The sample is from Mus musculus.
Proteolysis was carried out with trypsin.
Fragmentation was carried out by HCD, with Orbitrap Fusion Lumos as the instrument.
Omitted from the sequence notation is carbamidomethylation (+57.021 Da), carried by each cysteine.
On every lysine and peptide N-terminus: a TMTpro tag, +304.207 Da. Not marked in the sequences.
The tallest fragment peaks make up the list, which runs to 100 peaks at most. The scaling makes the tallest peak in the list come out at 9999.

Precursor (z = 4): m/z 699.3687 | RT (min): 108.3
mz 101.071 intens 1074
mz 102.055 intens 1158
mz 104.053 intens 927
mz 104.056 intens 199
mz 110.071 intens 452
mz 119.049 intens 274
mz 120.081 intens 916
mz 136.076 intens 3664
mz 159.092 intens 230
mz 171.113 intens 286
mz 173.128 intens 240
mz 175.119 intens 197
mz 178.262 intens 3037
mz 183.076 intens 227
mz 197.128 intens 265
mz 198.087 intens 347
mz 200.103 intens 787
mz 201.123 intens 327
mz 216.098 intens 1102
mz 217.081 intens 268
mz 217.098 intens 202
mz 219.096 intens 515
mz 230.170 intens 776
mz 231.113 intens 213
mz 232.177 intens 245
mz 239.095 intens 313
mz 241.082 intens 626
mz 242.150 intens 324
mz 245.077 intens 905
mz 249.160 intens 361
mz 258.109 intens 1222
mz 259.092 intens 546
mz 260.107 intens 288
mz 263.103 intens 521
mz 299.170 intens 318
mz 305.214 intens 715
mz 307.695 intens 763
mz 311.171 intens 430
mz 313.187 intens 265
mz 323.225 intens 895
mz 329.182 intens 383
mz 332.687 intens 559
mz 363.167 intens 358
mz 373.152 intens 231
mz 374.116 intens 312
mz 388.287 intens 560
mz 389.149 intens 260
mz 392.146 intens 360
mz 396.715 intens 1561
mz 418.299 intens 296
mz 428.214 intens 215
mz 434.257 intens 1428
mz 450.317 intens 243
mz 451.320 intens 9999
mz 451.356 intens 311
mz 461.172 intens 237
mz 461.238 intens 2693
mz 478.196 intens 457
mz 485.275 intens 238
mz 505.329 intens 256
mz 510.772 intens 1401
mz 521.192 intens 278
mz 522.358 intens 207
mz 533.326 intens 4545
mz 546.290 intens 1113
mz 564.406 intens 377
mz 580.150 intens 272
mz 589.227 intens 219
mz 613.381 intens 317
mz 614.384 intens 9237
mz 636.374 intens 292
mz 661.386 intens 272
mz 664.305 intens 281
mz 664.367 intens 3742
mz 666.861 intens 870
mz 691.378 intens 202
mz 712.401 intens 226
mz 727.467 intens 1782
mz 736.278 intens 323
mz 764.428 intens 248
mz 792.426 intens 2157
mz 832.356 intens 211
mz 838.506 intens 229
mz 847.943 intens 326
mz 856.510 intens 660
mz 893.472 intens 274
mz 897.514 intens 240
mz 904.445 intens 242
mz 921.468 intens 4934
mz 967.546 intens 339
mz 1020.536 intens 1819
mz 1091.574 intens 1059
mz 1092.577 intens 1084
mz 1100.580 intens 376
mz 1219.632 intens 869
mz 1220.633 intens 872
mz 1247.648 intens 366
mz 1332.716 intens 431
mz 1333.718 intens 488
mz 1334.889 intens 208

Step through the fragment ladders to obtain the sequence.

Charge 4+ and m/z 699.3687 put the neutral mass of the precursor at 2793.446 Da.

y ions: C-terminus first, starting mass water plus a proton (19.018):
y1 451.320: +432.302 = K(+304.21)
y2 614.384: +163.064 = Y
y3 727.467: +113.083 = L/I
y4 856.510: +129.043 = E
y6 1100.580: +244.070 = a gap (could be D + E, or M(+15.99) + P, in either order)
y7 1247.648: +147.068 = F
Interval from the last y ion to the full peptide (MH+): 1546.80 = a gap (residues unknown)

b-ion series, N-terminus onward, starting at 1.007 (a proton):
b1 434.257: +433.250 = E with the terminal +304.21
b2 533.326: +99.069 = V
b3 664.367: +131.041 = M
b4 792.426: +128.059 = Q
b5 921.468: +129.042 = E
b6 1020.536: +99.068 = V
b7 1091.574: +71.038 = A
b8 1219.632: +128.058 = Q
b9 1332.716: +113.084 = L/I

Between the cleavages of b 1332.716 and y 1247.648, by the precursor mass: 215.10 = a gap (could be N + T, or Q + S, in either order)

What the steps support is EVMQEVAQL[215.10 Da]F[244.070 Da]ELYK; they leave the rest open. L is written for L/I.

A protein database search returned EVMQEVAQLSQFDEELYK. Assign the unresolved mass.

215.10: SQ, 215.091 by calculation
244.070: DE, 244.070 by calculation
Total: 2793.439 Da calculated, 2793.446 Da from the precursor.

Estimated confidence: 0.99
Explained peaks: y1 = 451.32; y2 = 614.38; b5 = 921.47; b2 = 533.33; b3 = 664.37; immonium Y = 136.08; b4 = 792.43; b6 = 1020.54; y3 = 727.47; b1 = 434.26; int QE = 258.11; immonium E = 102.06; int SQ = 216.10; b7 13C = 1092.58; immonium Q = 101.07; b7 = 1091.57; immonium M = 104.05; immonium F = 120.08; int DE = 245.08; b8 13C = 1220.63; b8 = 1219.63; int AQ = 200.10; y2++ = 307.70; intact tag = 305.21; y4 = 856.51; int EE-H2O = 241.08; int EE = 259.09; int FD = 263.10; b9 13C = 1333.72; int SQFD = 478.20; b9 = 1332.72; int QLS-H2O = 311.17; int QLS = 329.18; y6 = 1100.58; y7 = 1247.65; int FDE = 392.15; int SQF = 363.17; int SQ-H2O = 198.09; y5-H2O = 967.55; int LS = 201.12; int QL = 242.15; int VAQ = 299.17; a3 = 636.37; int MQ = 260.11; int VA = 171.11; int FDEE = 521.19; a5 = 893.47; int DE-CO = 217.08; int AQL = 313.19; int MQE = 389.15; a2 = 505.33; a4 = 764.43; b5-NH3 = 904.45; int LS-CO = 173.13; y4-H2O = 838.51; int QEVA = 428.21